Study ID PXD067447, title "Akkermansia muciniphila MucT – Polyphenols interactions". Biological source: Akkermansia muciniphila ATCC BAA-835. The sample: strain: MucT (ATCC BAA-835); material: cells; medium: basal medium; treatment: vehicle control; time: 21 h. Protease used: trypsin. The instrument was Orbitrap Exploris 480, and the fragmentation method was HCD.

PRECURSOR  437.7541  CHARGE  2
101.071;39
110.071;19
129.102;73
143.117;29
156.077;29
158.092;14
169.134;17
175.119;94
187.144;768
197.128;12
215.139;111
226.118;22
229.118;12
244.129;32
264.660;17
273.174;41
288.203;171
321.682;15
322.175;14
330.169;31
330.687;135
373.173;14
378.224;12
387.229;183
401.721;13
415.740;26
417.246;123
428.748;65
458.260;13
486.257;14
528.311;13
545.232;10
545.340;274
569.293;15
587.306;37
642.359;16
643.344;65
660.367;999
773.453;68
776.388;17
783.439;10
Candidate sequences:
#1 TLDKEIR | very strong
Cleavages seen: 6 of 6
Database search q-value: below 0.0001
Source protein: Uncharacterized protein (Amuc_1230, B2URH0)
Organism: Akkermansia muciniphila
Fragment assignments: [(660.367, "y5"), (187.144, "a2"), (545.340, "y4"), (387.229, "y6 2+"), (288.203, "y2"), (330.687, "y5 2+"), (417.246, "y3"), (215.139, "b2"), (175.119, "y1"), (773.453, "y6"), (643.344, "y5-NH3"), (428.748, "precursor-H2O 2+"), (273.174, "y4 2+"), (587.306, "b5"), (244.129, "internal DK"), (330.169, "b3"), (264.660, "y4-NH3 2+"), (642.359, "y5-H2O"), (321.682, "y5-H2O 2+"), (569.293, "b5-H2O"), (373.173, "internal DKE"), (486.257, "internal LDKE"), (158.092, "y1-NH3"), (322.175, "y5-NH3 2+"), (458.260, "b4"), (528.311, "y4-NH3"), (378.224, "y6-H2O 2+"), (229.118, "internal LD"), (197.128, "b2-H2O")]